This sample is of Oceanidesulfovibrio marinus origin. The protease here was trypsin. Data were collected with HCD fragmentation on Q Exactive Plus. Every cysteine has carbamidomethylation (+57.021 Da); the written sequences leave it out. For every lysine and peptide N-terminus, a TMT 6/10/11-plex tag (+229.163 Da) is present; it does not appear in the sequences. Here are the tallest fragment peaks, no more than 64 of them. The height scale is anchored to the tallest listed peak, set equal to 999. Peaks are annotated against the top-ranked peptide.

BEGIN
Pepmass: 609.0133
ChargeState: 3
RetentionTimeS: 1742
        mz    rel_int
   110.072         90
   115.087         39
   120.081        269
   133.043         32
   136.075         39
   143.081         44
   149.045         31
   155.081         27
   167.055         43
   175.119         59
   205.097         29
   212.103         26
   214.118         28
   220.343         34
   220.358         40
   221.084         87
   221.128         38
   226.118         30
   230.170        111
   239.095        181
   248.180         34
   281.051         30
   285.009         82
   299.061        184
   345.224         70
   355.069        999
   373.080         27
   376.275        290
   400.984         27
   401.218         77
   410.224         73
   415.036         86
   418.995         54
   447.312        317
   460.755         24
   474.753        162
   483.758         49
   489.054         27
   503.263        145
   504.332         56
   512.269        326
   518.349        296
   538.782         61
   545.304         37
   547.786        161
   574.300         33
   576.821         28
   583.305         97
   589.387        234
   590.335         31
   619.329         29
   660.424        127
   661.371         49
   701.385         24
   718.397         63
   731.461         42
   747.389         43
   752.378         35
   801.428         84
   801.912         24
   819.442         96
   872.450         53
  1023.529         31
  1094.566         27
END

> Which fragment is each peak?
{"y1 +K": 376.275, "y2 +A": 447.312, "y3 +A": 518.349, "y4 +A": 589.387, "y5 +A": 660.424, "y6 +A": 731.461, "b4": 590.335, "b5 +A": 661.371, "b6 +G": 718.397, "b7 +T": 819.442, "b9 +FG": 1023.529, "b10 +A": 1094.566, "b7-18": 801.428, "internal-AAA": 214.118, "imm F": 120.081, "cleaved tag": 230.170}

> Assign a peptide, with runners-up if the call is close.
* TTGTAGTFGAAAAAAK	99%

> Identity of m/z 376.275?
m/z 376.275 is labelled y1, which refers to the last residue (K), charge 1+.